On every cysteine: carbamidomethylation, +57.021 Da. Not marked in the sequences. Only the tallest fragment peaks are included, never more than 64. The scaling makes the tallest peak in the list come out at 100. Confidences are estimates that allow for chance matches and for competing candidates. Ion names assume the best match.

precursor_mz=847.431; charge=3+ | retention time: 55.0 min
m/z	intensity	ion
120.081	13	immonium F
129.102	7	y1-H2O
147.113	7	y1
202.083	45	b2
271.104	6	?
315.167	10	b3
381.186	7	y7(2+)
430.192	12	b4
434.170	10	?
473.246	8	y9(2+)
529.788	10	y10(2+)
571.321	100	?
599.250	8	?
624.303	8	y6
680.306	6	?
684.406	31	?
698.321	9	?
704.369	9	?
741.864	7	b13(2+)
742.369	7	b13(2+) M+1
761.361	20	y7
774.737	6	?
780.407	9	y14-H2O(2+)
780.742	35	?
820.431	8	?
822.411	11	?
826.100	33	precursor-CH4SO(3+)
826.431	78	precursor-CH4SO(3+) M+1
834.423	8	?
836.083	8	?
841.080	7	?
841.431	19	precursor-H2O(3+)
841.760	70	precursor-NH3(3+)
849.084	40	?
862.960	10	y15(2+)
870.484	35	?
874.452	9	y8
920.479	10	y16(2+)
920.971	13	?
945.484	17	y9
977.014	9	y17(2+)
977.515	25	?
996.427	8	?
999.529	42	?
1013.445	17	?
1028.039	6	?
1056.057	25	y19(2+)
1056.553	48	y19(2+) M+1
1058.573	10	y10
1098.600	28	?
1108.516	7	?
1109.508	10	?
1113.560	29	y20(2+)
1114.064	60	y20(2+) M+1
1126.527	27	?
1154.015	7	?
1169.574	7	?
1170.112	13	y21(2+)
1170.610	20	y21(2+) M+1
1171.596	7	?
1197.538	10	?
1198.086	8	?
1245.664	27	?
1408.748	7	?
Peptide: SNLDGTLDFKEYVIALHM(ox)TTAGK
Certainty: 0.99
Mods: oxidation on M18 | Molecular formula: C112H178N28O37S | Bonds covered: 12 of 22 | Protein's organism: Homo sapiens | Measured neutral mass: 2539.271 Da

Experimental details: The sample was taken from Homo sapiens. Fragmentation type: HCD.